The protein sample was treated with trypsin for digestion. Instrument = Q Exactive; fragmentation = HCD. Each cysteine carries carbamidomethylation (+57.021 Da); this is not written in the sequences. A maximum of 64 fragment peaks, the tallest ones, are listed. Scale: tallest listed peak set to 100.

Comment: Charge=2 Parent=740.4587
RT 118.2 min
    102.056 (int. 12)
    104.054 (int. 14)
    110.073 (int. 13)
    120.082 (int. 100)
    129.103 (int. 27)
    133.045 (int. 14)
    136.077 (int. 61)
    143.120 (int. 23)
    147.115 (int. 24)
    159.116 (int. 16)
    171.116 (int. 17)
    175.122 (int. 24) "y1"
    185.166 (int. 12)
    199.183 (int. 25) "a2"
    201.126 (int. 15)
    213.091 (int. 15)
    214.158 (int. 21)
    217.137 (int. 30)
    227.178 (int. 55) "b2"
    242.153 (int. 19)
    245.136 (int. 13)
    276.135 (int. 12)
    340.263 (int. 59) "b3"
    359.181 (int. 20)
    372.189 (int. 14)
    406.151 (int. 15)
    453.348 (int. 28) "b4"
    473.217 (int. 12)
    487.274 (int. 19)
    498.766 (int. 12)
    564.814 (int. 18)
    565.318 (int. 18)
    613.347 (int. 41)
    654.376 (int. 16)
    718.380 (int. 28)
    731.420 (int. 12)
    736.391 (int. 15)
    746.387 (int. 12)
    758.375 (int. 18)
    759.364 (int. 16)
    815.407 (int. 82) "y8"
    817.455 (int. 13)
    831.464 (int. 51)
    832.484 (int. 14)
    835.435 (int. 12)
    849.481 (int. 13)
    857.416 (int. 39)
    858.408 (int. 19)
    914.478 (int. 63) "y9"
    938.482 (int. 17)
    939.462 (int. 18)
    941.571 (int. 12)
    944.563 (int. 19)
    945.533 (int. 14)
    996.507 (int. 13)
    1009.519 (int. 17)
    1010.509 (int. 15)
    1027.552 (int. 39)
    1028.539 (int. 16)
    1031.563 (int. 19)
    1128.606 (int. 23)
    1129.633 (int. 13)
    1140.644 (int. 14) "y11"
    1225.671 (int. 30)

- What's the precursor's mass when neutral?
  1478.903 Da, calculated as (m/z − 1.00728) × 2.

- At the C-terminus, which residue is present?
  Arginine, R.

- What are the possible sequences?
  LLLLLVGGVDQSPR
Assignment confidence: almost certain

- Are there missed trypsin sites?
  Zero missed sites.